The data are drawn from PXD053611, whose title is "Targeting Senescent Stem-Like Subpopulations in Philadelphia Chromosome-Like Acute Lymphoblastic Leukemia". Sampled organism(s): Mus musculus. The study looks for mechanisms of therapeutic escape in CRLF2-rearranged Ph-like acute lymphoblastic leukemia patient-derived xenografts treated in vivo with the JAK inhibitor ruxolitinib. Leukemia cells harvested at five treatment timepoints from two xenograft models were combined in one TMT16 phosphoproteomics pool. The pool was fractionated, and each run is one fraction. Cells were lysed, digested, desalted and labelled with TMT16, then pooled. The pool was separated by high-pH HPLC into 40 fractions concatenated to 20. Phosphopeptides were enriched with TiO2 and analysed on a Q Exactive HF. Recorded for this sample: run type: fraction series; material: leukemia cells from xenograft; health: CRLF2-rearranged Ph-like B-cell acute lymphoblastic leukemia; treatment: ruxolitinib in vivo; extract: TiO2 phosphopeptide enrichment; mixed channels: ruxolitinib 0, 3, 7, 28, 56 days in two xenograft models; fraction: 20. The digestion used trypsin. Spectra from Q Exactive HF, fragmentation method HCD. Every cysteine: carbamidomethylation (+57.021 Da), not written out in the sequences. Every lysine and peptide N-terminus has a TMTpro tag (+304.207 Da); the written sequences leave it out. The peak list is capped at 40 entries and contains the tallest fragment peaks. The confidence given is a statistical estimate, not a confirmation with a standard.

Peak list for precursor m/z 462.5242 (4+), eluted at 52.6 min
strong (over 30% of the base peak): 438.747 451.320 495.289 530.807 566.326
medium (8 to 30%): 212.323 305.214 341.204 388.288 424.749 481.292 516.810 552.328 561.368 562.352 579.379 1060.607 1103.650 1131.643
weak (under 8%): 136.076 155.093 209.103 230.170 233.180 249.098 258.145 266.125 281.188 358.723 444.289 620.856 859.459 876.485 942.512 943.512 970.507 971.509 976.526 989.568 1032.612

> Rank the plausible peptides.
RAQSELAAHQK
Certainty: 0.99

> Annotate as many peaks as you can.
  451.32 y1
  579.38 y2
  358.72 y3++
  876.49 b5
  438.75 b5++
  989.57 b6
  495.29 b6++
  1060.61 b7
  530.81 b7++
  1131.64 b8
  566.33 b8++
  561.37 y2-H2O
  562.35 y2-NH3
  859.46 b5-NH3
  1032.61 a7
  1103.65 a8
  209.10 internal AH
  266.13 internal HQ
  305.21 tag ion

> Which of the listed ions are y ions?
y1, y2 and y3.

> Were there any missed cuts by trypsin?
The sequence shows 1: after R1.